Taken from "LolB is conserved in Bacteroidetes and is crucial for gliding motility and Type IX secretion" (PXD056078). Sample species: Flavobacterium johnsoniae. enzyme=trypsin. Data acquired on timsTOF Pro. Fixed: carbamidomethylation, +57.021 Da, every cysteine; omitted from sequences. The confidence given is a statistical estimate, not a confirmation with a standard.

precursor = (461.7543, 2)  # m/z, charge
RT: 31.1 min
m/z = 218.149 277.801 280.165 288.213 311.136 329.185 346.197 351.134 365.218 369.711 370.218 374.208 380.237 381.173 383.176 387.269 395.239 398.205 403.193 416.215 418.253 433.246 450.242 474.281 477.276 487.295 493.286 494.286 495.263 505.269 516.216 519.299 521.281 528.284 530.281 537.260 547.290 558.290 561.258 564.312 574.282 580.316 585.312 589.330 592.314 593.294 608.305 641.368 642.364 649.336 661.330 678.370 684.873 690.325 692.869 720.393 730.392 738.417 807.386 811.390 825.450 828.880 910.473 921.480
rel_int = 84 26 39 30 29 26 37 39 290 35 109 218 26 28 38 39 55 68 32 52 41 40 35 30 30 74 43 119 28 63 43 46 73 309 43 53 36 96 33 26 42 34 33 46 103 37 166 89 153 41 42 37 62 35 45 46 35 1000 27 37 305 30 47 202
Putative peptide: PSPLYFAK, very high
Modified residues: none | Calculated monoisotopic mass: 921.4960 Da | Explained intensity: 49% | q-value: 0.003 | Protein match: Tryptophan synthase beta chain (trpB, A0A1M5JDA4) | Species: Flavobacterium johnsoniae | Observed mass: 921.494 Da | Order not shown by the fragments: A7-K8
Fragment ions: y2 +AK = 218.149, y3 +F = 365.218, y4 +Y = 528.284, y5 +L = 641.368, y6 +P = 738.417, y6^2 = 369.711, y7 +S = 825.450, b5 = 558.290, int YF = 311.136, int PLY = 374.208, int LYFA = 495.263, int PLYFA = 592.314